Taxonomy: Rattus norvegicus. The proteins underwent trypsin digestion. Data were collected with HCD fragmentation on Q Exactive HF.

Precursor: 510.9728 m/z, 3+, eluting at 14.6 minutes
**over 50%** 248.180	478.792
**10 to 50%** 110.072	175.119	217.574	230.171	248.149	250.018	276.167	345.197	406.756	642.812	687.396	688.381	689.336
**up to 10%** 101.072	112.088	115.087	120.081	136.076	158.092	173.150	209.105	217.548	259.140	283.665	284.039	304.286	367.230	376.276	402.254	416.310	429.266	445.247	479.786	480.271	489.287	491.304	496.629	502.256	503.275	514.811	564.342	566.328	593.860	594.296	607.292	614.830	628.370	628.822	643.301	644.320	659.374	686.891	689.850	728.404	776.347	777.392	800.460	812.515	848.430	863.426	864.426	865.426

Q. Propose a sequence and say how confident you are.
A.
  [TMT6plex]-DTK[TMT6plex]PQVQTR [very strong]

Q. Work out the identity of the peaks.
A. Imm-Q = 101.07, Imm-R-NH3 = 112.09, y1-NH3 = 158.09, y1 = 175.12, tag ion = 230.17, y2-NH3 = 259.14, y2 = 276.17, b1 = 345.20, b3 2+ = 402.25, b5 2+ = 514.81, b6 2+ = 564.34, y8 2+ = 593.86, b7 2+ = 628.37, y6 = 728.40

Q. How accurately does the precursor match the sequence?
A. The mass error is +2.2 ppm, as the calculated m/z is 510.9717.

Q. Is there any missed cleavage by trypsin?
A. Count: 0.